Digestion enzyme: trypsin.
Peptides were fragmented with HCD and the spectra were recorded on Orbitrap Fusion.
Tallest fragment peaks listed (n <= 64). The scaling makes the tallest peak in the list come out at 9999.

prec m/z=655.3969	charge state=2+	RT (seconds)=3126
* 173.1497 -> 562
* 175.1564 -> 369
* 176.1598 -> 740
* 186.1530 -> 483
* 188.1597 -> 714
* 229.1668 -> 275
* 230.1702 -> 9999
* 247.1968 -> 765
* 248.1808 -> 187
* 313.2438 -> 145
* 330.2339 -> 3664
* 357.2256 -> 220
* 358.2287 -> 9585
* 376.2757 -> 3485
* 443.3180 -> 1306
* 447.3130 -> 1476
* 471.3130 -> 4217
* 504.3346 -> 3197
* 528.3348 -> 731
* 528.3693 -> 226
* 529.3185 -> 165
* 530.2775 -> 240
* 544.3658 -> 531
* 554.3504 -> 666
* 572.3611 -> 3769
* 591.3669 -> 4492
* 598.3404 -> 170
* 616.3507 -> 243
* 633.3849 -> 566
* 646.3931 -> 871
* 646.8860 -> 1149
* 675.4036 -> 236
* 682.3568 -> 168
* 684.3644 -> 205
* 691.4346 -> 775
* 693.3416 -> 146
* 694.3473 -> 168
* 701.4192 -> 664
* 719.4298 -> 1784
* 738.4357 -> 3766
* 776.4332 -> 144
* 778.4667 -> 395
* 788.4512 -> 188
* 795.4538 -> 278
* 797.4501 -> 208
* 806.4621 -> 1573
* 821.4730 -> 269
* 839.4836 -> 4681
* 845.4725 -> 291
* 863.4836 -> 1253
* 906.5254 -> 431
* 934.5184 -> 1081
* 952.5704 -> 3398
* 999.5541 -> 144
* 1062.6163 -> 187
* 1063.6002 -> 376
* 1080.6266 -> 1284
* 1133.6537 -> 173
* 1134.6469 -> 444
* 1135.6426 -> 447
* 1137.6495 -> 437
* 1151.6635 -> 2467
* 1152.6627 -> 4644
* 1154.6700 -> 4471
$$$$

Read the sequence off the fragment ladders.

Since the precursor at m/z 655.3969 has charge 2+, its neutral mass is 1308.779 Da.

In the y series, reading runs from the C-terminus and begins at water plus a proton (19.018):
y1 376.2757: +357.2579 = K(+229.16)
y2 447.3130: +71.0373 = A
y3 504.3346: +57.0216 = G
y4 591.3669: +87.0323 = S
y5 738.4357: +147.0688 = F
y6 839.4836: +101.0479 = T
y7 952.5704: +113.0868 = L/I
The gap from the last y ion to the whole peptide (MH+) is 357.22, which corresponds to Q with the terminal +229.16

The b ladder begins at 1.007 (a proton) and is read from the N-terminus:
b1 358.2287: +357.2214 = Q with the terminal +229.16
b2 471.3130: +113.0843 = L/I
b3 572.3611: +101.0481 = T
b4 719.4298: +147.0687 = F
b5 806.4621: +87.0323 = S
b6 863.4836: +57.0215 = G
b7 934.5184: +71.0348 = A
Between the last b ion and the whole peptide (MH+ - H2O): 357.26 = K(+229.16)

The peptide matched here is [+229.1629]-QLTFSGAK[+229.1629]; its mass is calculated as 1308.781 Da. The ladders do not distinguish L from I.

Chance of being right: 0.99
Annotated peaks: y1+ (376.2757), y2+ (447.3130), y3+ (504.3346), y4+ (591.3669), y5+ (738.4357), y6+ (839.4836), y7+ (952.5704), b1+ (358.2287), b2+ (471.3130), b3+ (572.3611), b4+ (719.4298), b5+ (806.4621), b6+ (863.4836), b7+ (934.5184), y6-H2O+ (821.4730), b3-H2O+ (554.3504), b4-H2O+ (701.4192), b5-H2O+ (788.4512), b6-H2O+ (845.4725), a1+ (330.2339), a2+ (443.3180), a3+ (544.3658), a4+ (691.4346), a5+ (778.4667), a7+ (906.5254), p-H2O++ (646.3931), p-NH3++ (646.8860), whole tag (230.1702)